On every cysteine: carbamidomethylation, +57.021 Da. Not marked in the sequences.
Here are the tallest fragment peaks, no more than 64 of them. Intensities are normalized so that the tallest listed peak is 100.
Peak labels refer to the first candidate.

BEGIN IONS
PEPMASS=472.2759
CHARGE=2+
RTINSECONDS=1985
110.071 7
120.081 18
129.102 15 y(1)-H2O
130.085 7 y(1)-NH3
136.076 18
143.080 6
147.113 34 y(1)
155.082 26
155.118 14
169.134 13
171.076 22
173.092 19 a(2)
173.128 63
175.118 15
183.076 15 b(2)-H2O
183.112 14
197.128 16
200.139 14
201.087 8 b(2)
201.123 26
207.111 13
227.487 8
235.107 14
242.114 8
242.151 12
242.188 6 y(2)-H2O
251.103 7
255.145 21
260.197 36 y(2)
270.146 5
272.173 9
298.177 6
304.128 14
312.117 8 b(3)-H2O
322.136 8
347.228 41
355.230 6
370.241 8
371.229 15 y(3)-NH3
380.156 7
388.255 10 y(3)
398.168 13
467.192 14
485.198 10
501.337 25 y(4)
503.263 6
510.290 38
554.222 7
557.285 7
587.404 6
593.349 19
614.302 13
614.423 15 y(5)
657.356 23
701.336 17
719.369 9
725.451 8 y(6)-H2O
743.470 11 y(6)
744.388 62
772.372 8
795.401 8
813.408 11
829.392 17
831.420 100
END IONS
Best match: EAELLQLK - high, 99%
Modified residues: none
Cleavages seen: 6 of 7
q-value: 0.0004
Organism: Bos taurus

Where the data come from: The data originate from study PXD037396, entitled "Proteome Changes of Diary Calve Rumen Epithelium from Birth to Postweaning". The sample was taken from Bos taurus. The digesting enzyme was trypsin. Instrument and fragmentation method: Q Exactive HF, HCD.